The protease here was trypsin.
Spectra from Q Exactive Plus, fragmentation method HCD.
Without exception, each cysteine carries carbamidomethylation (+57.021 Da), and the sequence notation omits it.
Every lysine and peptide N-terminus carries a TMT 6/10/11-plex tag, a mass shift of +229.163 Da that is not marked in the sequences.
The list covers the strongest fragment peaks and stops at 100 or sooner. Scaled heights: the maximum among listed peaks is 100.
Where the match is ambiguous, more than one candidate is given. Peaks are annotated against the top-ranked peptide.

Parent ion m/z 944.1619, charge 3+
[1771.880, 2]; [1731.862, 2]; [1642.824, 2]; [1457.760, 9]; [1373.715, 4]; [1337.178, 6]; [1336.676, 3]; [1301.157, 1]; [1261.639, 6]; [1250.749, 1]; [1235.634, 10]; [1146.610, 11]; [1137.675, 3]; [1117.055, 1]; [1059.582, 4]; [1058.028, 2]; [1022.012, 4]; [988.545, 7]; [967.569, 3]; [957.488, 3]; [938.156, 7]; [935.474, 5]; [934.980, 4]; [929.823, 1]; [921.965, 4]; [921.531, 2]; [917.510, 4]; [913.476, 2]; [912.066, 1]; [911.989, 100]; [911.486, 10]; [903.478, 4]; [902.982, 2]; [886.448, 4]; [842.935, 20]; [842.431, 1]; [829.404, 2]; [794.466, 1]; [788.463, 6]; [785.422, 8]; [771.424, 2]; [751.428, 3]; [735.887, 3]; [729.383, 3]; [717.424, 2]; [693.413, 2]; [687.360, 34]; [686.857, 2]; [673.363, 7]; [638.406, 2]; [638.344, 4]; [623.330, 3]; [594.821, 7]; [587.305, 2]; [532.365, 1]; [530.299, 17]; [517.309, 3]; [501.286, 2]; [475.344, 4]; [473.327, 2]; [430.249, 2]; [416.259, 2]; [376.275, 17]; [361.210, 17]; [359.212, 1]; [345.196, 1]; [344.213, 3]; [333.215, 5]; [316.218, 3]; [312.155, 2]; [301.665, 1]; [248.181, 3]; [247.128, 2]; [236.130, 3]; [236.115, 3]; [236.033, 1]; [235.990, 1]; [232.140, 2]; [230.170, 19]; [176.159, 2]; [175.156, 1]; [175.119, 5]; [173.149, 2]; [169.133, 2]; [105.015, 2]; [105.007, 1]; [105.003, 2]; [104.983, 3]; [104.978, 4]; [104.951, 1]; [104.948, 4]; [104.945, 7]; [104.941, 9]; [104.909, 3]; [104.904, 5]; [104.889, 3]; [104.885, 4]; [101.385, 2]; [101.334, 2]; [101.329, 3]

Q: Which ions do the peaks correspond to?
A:
ion	m/z
b8^2	687.360
b11^2	842.935
tag ion	230.170
b5^2	530.299
b1	361.210
y12	1146.610
y22^2	1235.634
y15	1457.760
b10^2	785.422
b6^2	594.821
y10	988.545
parent-18^3	938.156
y13	1261.639
y8	788.463
a1	333.215
y1	175.119
b15^2	1022.012
b5	1059.582
b13^2	921.965
b8	1373.715
y9	917.510
b12^2	886.448
b14^2	957.488
y15^2	729.383
b9^2	735.887
y5	517.309
b7^2	623.330
y7	717.424
y2	232.140
b12	1771.880
int(PVD)	312.155
b3	587.305
y4	416.259

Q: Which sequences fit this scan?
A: MPEKDEGQPVDSAAEATVTALGR, 99%

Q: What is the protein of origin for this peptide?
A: Uncharacterized protein (DQK91_20490, A0A6P1ZC97), residues 28 to 50; the same sequence is also encoded elsewhere (other genes: 1).

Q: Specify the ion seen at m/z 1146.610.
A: Ion: y12. m/z: 1146.610. Corresponds to the last 12 residues (SAAEATVTALGR), charge 1+.

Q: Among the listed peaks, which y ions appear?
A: y1, y2, y4, y5, y7, y8, y9, y10, y12, y13, y15 and y22.